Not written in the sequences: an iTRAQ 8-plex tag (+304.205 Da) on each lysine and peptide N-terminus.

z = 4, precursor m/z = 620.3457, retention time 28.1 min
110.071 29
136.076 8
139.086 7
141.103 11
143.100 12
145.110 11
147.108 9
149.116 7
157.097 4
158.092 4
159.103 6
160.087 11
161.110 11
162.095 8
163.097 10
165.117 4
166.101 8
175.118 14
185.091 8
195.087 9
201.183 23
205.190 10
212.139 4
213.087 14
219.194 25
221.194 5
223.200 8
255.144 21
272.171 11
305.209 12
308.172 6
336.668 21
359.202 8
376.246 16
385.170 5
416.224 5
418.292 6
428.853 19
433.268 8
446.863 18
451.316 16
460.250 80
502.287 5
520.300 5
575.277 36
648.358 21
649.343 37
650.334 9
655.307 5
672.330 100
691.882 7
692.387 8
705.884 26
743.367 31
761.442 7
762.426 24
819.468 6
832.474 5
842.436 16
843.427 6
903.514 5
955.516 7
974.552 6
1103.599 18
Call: AGSQLAAAEHGIIIVAPDTSPR, 99%
Precursor mass error: -0.3 ppm | Share of listed intensity explained: 68% | Bond coverage: 20 of 21 | Measured neutral mass: 2477.354 Da | Stretches of unproven order: H10-G11
Matched peaks: imm. H = 110.071, int(SP-CO) = 157.097, y1-NH3+ = 158.092, y1+ = 175.118, int(SP) = 185.091, int(HG) = 195.087, int(PD) = 213.087, y2-NH3+ = 255.144, y2+ = 272.171, cleaved tag = 305.209, int(HGI) = 308.172, y6++ = 336.668, y3+ = 359.202, b1+ = 376.246, int(APDT) = 385.170, b2+ = 433.268, y4+ = 460.250, b3-H2O+ = 502.287, b3+ = 520.300, y5+ = 575.277, b4+ = 648.358, b11++ = 649.343, y6-NH3+ = 655.307, y6+ = 672.330, b12++ = 705.884, y7+ = 743.367, b5+ = 761.442, b13++ = 762.426, b6+ = 832.474, y8+ = 842.436, b7+ = 903.514, y9+ = 955.516, b8+ = 974.552, b9+ = 1103.599

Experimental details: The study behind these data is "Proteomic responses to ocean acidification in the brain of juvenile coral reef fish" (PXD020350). Species: Acanthochromis polyacanthus. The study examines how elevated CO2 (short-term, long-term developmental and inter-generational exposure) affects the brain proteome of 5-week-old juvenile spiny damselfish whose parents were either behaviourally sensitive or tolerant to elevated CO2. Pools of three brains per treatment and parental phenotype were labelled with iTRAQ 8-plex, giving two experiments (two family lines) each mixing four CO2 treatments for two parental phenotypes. The sample: material: whole brain; time: juvenile, 5 weeks old; extract: protein, tryptic peptides, SCX fractionated; mixed channels: control and elevated CO2 (short-term, long-term, inter-generational) for sensitive and tolerant parental phenotypes. The proteins had been digested by trypsin. Data were collected on Q Exactive HF.